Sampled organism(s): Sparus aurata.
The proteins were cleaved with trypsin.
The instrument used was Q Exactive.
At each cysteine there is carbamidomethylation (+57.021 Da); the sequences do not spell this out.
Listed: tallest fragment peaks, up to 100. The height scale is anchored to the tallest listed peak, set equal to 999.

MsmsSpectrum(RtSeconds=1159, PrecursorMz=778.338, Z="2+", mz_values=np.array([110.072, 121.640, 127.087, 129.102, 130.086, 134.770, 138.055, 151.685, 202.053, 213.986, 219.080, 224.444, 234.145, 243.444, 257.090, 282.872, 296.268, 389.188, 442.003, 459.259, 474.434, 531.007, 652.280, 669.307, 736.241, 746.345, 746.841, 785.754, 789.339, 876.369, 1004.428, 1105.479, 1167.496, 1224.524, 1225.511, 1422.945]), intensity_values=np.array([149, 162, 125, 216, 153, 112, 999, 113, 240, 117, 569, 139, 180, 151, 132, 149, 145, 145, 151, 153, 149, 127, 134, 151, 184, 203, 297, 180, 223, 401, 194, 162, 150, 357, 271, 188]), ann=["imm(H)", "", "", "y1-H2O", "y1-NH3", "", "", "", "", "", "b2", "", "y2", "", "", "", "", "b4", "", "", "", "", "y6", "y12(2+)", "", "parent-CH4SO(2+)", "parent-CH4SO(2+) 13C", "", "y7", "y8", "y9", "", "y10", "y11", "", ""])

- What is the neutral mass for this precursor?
  With 1.00728 as the proton mass, (m/z − 1.00728) × 2 = 1554.661 Da.

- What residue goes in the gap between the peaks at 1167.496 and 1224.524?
  Peak-to-peak difference 57.028; matches glycine (G), residue mass 57.021.

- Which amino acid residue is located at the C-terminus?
  Lysine [K].

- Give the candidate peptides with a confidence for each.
  AM(ox)IGYQSHDDTSSK
ID confidence: 99%

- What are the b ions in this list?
  b2 and b4.

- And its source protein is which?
  Eukaryotic translation initiation factor 4E family member 1c (eif4e1c, A0A671YPX2), residues 186 to 199.

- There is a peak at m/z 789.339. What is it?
  The peak at m/z 789.339 belongs to y7, i.e. the last 7 residues (HDDTSSK), charge 1+.